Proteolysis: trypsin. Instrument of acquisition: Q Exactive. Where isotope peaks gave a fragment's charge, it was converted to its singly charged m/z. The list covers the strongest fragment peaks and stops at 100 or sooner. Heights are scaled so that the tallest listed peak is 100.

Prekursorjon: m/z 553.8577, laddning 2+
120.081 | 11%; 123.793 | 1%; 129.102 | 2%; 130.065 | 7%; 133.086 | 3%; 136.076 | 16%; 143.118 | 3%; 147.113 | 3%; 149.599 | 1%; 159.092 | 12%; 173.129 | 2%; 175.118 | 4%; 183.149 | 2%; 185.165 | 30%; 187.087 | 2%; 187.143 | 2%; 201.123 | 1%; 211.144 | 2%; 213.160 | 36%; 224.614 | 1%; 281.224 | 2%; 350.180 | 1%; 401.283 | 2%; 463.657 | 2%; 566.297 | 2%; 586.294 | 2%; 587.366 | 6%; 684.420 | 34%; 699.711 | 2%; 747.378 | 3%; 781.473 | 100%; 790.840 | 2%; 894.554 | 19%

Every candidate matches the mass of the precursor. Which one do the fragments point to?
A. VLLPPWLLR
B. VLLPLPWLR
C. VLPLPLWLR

Candidate A, VLLPPWLLR. A count of matched b and y ions gives 7 for A, 5 for B and 5 for C.

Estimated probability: 0.99
Labelled peaks:
mz,ion
159.092,imm(W)
175.118,y1
183.149,internal LP-CO
185.165,a2
211.144,internal LP
213.160,b2
401.283,y3
587.366,y4
684.420,y5
781.473,y6
894.554,y7